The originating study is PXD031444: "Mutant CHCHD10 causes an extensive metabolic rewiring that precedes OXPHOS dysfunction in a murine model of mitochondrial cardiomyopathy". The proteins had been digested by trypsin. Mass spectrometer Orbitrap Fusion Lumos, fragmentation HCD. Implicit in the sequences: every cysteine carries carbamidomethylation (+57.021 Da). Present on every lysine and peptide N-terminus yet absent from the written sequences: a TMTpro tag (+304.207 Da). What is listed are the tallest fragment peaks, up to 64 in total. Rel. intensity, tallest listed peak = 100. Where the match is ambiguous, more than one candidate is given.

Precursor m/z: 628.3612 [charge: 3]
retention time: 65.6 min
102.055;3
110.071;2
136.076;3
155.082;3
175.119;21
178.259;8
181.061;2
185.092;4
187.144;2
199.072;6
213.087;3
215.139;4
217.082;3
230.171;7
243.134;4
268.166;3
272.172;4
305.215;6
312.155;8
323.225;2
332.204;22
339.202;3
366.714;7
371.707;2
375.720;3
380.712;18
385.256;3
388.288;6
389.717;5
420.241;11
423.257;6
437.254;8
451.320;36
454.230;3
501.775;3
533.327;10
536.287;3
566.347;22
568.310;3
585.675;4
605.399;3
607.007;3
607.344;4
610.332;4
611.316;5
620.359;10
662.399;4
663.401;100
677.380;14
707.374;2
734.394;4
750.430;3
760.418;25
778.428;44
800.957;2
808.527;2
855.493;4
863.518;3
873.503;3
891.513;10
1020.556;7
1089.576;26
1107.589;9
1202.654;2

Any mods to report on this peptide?
None to report.

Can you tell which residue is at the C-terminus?
Lysine (K).

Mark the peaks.
- y1+ +K, 451.320
- y2+ +D, 566.347
- y3+ +P, 663.401
- y3++, 332.204
- y5+ +SI, 863.518
- b1+ +D, 420.241
- b2+ +L, 533.327
- b3+ +S, 620.359
- b4+ +G, 677.380
- b5+ +T, 778.428
- b6+ +L, 891.513
- b7+ +E, 1020.556
- b8+ +S, 1107.589
- y5-H2O++, 423.257
- b5-H2O+, 760.418
- b6-H2O+, 873.503
- b8-H2O+, 1089.576
- b9-H2O+, 1202.654
- a5+, 750.430
- PD-CO internal, 185.092
- TL-CO internal, 187.144
- ES-H2O internal, 199.072
- PD internal, 213.087
- TL internal, 215.139
- ES internal, 217.082
- LE internal, 243.134
- Imm-E, 102.055
- intact tag, 305.215

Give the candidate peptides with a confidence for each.
DLSGTLESIPDK, 99%